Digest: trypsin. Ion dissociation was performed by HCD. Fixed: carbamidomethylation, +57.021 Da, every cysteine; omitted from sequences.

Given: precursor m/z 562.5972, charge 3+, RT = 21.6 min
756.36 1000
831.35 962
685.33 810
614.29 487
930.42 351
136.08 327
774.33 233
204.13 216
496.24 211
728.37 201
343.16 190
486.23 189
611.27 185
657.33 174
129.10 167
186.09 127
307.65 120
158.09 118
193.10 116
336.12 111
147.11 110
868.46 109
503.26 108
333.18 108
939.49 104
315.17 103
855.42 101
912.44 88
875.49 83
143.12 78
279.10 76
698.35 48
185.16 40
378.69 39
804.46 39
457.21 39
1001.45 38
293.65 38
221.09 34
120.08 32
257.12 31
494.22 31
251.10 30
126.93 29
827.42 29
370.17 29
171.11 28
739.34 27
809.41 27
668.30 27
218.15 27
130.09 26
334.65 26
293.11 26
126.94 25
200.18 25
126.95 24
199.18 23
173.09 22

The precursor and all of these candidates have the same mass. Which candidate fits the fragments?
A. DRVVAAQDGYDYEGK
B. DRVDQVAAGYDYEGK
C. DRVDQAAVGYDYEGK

C; DRVDQAAVGYDYEGK.

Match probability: 99%
Assignments: y1 +K at 147.11, y2 +G at 204.13, y3 +E at 333.18, y4 +Y at 496.24, y5 +D at 611.27, y6 +Y at 774.33, y7 +G at 831.35, y8 +V at 930.42, y9 +A at 1001.45, b4 at 486.23, b5 +Q at 614.29, b5++ at 307.65, b6 +A at 685.33, b6++ at 343.16, b7 +A at 756.36, b7++ at 378.69, b8 +V at 855.42, b9 +G at 912.44, y1-H2O at 129.10, y1-NH3 at 130.09, y3-H2O at 315.17, b6-NH3 at 668.30, b6-NH3++ at 334.65, b7-NH3 at 739.34, b7-NH3++ at 370.17, a6 at 657.33, a7 at 728.37, int(AV-CO) at 143.12, int(AV) at 171.11, int(GY-CO) at 193.10, int(GY) at 221.09, int(YD-CO) at 251.10, int(YD) at 279.10, int(YE) at 293.11, int(GYD) at 336.12, Imm-Y at 136.08
Further peaks fit a co-eluting peptide: NAAGIIQYM[Oxidation]K (2+, m/z 562.79): b2 at 186.09, b3 at 257.12, y3 at 457.21, y5 at 698.35, y7 at 868.46, y8 at 939.49